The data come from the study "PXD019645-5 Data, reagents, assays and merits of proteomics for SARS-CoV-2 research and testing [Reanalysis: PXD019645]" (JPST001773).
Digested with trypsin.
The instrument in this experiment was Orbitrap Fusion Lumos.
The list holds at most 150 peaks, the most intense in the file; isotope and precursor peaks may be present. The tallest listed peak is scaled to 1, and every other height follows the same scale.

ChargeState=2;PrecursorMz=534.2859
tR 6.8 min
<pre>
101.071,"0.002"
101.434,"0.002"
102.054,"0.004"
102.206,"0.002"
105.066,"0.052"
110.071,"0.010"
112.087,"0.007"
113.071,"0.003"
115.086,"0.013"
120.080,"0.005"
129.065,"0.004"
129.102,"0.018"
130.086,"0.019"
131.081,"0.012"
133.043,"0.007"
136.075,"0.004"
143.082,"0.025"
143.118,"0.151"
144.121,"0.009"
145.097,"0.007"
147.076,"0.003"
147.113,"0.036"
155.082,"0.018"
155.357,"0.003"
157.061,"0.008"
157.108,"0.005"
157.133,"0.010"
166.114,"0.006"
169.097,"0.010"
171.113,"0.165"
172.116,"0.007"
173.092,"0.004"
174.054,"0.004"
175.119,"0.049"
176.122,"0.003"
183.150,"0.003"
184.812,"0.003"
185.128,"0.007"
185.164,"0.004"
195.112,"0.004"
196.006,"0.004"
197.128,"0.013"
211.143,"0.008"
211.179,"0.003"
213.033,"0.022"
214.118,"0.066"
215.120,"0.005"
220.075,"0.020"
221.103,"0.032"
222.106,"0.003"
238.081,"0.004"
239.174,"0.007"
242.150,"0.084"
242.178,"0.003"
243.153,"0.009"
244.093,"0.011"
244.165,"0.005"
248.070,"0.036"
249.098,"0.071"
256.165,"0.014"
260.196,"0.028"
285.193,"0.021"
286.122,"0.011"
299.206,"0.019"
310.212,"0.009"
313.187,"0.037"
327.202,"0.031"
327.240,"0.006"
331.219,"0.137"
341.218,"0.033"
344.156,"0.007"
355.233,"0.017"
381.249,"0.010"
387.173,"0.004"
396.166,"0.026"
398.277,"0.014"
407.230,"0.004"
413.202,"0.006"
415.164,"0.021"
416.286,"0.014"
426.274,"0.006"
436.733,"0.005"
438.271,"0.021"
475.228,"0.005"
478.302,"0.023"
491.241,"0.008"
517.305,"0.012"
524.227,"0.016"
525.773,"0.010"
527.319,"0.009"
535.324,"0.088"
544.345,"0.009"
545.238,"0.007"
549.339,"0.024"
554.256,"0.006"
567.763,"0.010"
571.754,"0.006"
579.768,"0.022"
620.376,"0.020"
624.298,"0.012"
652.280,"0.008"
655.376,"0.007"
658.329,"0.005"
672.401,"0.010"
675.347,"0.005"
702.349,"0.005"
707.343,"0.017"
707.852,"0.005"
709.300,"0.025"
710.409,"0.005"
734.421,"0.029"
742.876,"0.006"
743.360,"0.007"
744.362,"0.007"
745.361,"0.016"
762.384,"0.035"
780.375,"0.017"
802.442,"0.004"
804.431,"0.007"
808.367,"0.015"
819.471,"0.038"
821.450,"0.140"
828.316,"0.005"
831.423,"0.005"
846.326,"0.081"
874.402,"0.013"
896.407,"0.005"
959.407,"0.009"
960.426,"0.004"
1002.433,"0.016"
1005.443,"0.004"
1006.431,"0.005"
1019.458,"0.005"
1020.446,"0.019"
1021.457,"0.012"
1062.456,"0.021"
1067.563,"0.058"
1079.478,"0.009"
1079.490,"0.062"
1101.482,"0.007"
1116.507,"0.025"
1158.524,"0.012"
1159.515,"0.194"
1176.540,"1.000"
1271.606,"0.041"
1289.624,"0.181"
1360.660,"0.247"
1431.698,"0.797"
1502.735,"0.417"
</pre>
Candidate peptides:
1) [-17.0265]-QHFQQGVIK, 90%
Molecular formula: C49H74N14O13 | Calculated monoisotopic mass: 1066.5560 Da | Bonds covered: 7 of 8 | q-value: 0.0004 | Neutral mass: 1066.557 Da
Fragment ions: 249.098 b2; 1067.563 prec; 819.471 y7; 147.113 y1; 221.103 a2; 260.196 y2; 396.166 b3; 709.300 b6; 130.086 y1-NH3; 129.102 y1-H2O; 780.375 a7; 524.227 b4; 808.367 b7; 398.277 y4-H2O; 416.286 y4; 672.401 y6; 110.071 imm. H; 525.773 prec-NH3²⁺; 527.319 y5-NH3; 544.345 y5; 652.280 b5; 655.376 y6-NH3; 120.080 imm. F; 802.442 y7-NH3; 222.106 a2 iso1; 101.071 imm. Q